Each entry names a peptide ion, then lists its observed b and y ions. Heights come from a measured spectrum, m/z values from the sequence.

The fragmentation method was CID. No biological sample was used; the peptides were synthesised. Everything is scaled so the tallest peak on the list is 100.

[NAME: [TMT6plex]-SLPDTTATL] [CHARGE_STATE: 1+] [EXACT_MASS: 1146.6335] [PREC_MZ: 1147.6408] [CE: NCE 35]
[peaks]
mass=430.286;height=25 "b2+"
mass=527.339;height=2 "b3+"
mass=621.309;height=2 "y6+"
mass=642.366;height=63 "b4+"
mass=718.362;height=11 "y7+"
mass=743.414;height=10 "b5+"
mass=831.446;height=8 "y8+"
mass=844.461;height=19 "b6+"
mass=915.498;height=31 "b7+"
mass=1016.546;height=100 "b8+"

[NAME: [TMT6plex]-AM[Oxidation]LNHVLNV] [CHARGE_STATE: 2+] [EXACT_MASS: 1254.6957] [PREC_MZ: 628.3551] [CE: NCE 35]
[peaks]
mass=232.129;height=2 "y2+"
mass=345.213;height=4 "y3+"
mass=406.718;height=39 "b5++"
mass=444.282;height=2 "y4+"
mass=448.243;height=1 "b2+"
mass=456.252;height=71 "b6++"
mass=512.794;height=72 "b7++"
mass=561.327;height=7 "b3+"
mass=569.816;height=100 "b8++"
mass=581.341;height=2 "y5+"
mass=675.370;height=6 "b4+"
mass=812.429;height=10 "b5+"
mass=911.497;height=16 "b6+"
mass=1024.581;height=3 "b7+"

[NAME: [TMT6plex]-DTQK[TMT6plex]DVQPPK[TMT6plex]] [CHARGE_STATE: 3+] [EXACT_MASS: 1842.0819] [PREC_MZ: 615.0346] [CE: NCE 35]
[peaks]
mass=237.168;height=1 "y2++"
mass=285.694;height=3 "y3++"
mass=345.197;height=7 "b1+"
mass=376.276;height=34 "y1+"
mass=399.258;height=1 "y5++"
mass=446.245;height=4 "b2+"
mass=456.771;height=3 "y6++"
mass=466.284;height=5 "b4++"
mass=473.328;height=30 "y2+"
mass=523.798;height=87 "b5++"
mass=570.381;height=65 "y3+"
mass=573.332;height=27 "b6++"
mass=574.303;height=19 "b3+"
mass=635.400;height=2 "y7++"
mass=637.361;height=100 "b7++"
mass=685.888;height=8 "b8++"
mass=698.440;height=6 "y4+"
mass=699.429;height=6 "y8++"
mass=734.414;height=2 "b9++"
mass=749.953;height=10 "y9++"
mass=797.508;height=21 "y5+"
mass=912.535;height=3 "y6+"
mass=1046.588;height=2 "b5+"
mass=1145.657;height=2 "b6+"
mass=1273.715;height=4 "b7+"

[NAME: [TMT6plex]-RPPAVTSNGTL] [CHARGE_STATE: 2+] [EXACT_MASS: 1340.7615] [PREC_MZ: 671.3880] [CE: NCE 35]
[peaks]
mass=233.150;height=4 "y2+"
mass=290.171;height=1 "y3+"
mass=375.745;height=7 "b5++"
mass=386.271;height=51 "b1+"
mass=404.214;height=8 "y4+"
mass=426.269;height=11 "b6++"
mass=469.785;height=12 "b7++"
mass=483.324;height=4 "b2+"
mass=491.246;height=4 "y5+"
mass=526.806;height=62 "b8++"
mass=555.317;height=49 "b9++"
mass=580.377;height=3 "b3+"
mass=592.294;height=53 "y6+"
mass=605.841;height=100 "b10++"
mass=651.414;height=12 "b4+"
mass=691.362;height=1 "y7+"
mass=750.482;height=25 "b5+"
mass=851.530;height=14 "b6+"
mass=859.452;height=1 "y9+"
mass=938.562;height=16 "b7+"
mass=956.505;height=55 "y10+"
mass=1052.605;height=11 "b8+"
mass=1109.626;height=11 "b9+"
mass=1210.674;height=3 "b10+"

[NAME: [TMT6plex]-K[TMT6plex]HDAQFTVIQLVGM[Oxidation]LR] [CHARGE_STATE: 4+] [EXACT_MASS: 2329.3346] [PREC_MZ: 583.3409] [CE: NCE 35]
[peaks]
mass=175.119;height=1 "y1+"
mass=242.167;height=5 "b2+++"
mass=288.203;height=4 "y2+"
mass=296.168;height=5 "y5++"
mass=352.710;height=4 "y6++"
mass=395.898;height=2 "b6+++"
mass=416.739;height=5 "y7++"
mass=420.261;height=4 "b3++"
mass=429.580;height=8 "b7+++"
mass=435.238;height=6 "y3+"
mass=455.779;height=1 "b4++"
mass=462.603;height=28 "b8+++"
mass=473.281;height=4 "y8++"
mass=492.260;height=73 "y4+"
mass=500.298;height=42 "b9+++"
mass=519.808;height=3 "b5++"
mass=522.815;height=2 "y9++"
mass=542.984;height=100 "b10+++"
mass=587.428;height=1 "b1+"
mass=591.328;height=50 "y5+"
mass=593.343;height=10 "b6++"
mass=613.701;height=86 "b12+++"
mass=632.708;height=9 "b13+++"
mass=643.867;height=14 "b7++"
mass=646.873;height=2 "y11++"
mass=681.720;height=22 "b14+++"
mass=693.401;height=60 "b8++"
mass=704.412;height=27 "y6+"
mass=710.903;height=3 "y12++"
mass=719.415;height=10 "b15+++"
mass=724.487;height=5 "b2+"
mass=749.943;height=26 "b9++"
mass=803.935;height=3 "y14++"
mass=813.972;height=86 "b10++"
mass=832.471;height=14 "y7+"
mass=870.514;height=24 "b11++"
mass=920.048;height=1 "b12++"
mass=945.555;height=2 "y8+"

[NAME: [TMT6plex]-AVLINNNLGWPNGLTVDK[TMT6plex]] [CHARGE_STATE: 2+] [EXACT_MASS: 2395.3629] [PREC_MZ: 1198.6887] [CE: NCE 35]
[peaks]
mass=376.276;height=14 "y1+"
mass=400.276;height=9 "b2+"
mass=491.303;height=12 "y2+"
mass=513.360;height=28 "b3+"
mass=590.371;height=14 "y3+"
mass=626.444;height=15 "b4+"
mass=691.419;height=5 "y4+"
mass=740.487;height=8 "b5+"
mass=804.503;height=5 "y5+"
mass=854.530;height=13 "b6+"
mass=861.524;height=20 "y6+"
mass=885.970;height=9 "y14++"
mass=968.573;height=33 "b7+"
mass=975.567;height=5 "y7+"
mass=1072.620;height=100 "y8+"
mass=1081.657;height=23 "b8+"
mass=1138.678;height=33 "b9+"
mass=1258.699;height=18 "y9+"
mass=1315.721;height=22 "y10+"
mass=1324.757;height=53 "b10+"
mass=1421.810;height=3 "b11+"
mass=1428.805;height=4 "y11+"
mass=1535.853;height=7 "b12+"
mass=1542.848;height=3 "y12+"
mass=1656.891;height=4 "y13+"
mass=1705.959;height=2 "b14+"
mass=1770.934;height=5 "y14+"
mass=1884.018;height=5 "y15+"
mass=1906.075;height=3 "b16+"
mass=1997.102;height=4 "y16+"

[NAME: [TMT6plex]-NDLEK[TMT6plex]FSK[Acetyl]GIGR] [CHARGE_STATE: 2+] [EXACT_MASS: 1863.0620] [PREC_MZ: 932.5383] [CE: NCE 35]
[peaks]
mass=344.213;height=5 "b1+"
mass=345.224;height=2 "y3+"
mass=402.246;height=5 "y4+"
mass=403.730;height=1 "y7++"
mass=459.240;height=32 "b2+"
mass=572.324;height=10 "b3+"
mass=582.359;height=18 "y8++"
mass=603.350;height=1 "b6++"
mass=646.880;height=3 "y9++"
mass=659.383;height=14 "y6+"
mass=701.367;height=19 "b4+"
mass=703.422;height=100 "y10++"
mass=731.919;height=8 "b8++"
mass=760.935;height=27 "y11++"
mass=806.452;height=14 "y7+"
mass=816.972;height=19 "b10++"
mass=845.482;height=15 "b11++"
mass=1058.625;height=10 "b5+"
mass=1163.710;height=27 "y8+"
mass=1205.693;height=7 "b6+"
mass=1292.725;height=10 "b7+"
mass=1405.836;height=21 "y10+"
mass=1462.831;height=4 "b8+"
mass=1519.852;height=2 "b9+"
mass=1520.863;height=5 "y11+"
mass=1632.936;height=3 "b10+"
mass=1689.958;height=10 "b11+"

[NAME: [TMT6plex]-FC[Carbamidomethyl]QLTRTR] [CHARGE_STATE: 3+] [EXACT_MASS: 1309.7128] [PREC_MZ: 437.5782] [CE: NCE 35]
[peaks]
mass=175.119;height=58 "y1+"
mass=216.638;height=4 "y3++"
mass=267.161;height=8 "y4++"
mass=276.167;height=27 "y2+"
mass=323.703;height=15 "y5++"
mass=377.239;height=58 "b1+"
mass=387.733;height=12 "y6++"
mass=467.748;height=35 "y7++"
mass=518.284;height=100 "b6++"
mass=533.315;height=69 "y4+"
mass=537.269;height=81 "b2+"
mass=568.808;height=92 "b7++"
mass=646.399;height=8 "y5+"
mass=665.328;height=96 "b3+"
mass=778.412;height=15 "b4+"
mass=879.460;height=4 "b5+"